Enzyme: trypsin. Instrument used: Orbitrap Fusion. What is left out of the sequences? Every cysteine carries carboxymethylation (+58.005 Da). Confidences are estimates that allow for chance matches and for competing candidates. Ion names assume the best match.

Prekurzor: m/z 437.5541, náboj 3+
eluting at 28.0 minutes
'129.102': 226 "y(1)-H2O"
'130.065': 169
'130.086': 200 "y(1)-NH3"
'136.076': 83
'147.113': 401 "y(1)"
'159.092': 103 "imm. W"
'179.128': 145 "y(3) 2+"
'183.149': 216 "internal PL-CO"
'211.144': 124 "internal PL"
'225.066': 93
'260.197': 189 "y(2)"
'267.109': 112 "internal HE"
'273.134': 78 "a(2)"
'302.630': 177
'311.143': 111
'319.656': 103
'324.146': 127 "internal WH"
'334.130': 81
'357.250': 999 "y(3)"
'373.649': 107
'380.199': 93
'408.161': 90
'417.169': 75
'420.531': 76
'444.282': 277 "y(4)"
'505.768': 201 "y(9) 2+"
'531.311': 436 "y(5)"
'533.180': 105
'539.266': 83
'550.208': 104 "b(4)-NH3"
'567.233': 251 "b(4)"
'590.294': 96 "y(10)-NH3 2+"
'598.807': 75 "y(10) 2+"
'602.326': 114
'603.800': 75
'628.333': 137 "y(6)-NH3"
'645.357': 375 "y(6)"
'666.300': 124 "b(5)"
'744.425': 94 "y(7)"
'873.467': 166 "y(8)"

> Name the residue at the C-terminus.
K, that is, lysine.

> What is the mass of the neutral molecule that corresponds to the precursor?
The calculation (m/z − 1.00728) × 3 returns 1309.640 Da.

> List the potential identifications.
#1 NWHEVNSSPLK [0.99]

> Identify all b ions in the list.
b4 and b5.